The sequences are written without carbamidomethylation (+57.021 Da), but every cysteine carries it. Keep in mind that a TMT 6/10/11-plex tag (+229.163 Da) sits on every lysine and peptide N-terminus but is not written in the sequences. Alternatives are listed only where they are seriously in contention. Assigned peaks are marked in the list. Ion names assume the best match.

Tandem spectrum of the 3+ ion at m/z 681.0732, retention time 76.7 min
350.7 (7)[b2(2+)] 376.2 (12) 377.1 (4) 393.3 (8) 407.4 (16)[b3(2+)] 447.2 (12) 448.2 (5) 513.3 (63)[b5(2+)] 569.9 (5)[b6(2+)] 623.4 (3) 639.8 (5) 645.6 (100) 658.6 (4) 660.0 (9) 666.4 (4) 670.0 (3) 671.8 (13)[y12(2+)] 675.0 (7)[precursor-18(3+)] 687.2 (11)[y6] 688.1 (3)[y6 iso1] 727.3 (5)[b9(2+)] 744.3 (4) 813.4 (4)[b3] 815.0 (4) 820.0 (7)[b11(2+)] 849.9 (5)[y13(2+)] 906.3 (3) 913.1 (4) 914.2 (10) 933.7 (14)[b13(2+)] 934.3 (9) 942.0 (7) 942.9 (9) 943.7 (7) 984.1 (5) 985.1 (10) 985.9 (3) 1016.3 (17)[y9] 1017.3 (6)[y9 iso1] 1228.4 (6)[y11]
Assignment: IKIPDLTDVNAIDR
Certainty: 99%
Mods: only the fixed ones
Formula: C85[13C]8H159N21[15N]2O27
Precursor mass error: -0.3 ppm
Matched intensity: 44%
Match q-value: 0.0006
Organism: Mus musculus

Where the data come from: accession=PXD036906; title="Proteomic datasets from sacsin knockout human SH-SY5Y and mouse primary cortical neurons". The sample was sourced from Mus musculus. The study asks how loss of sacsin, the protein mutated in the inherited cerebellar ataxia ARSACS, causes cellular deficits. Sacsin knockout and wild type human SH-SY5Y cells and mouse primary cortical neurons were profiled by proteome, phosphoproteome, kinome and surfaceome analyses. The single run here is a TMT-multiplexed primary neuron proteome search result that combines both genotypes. The protease used was trypsin. MS/MS fragmentation: CID. The fragment scans are low resolution (about ±0.5 m/z).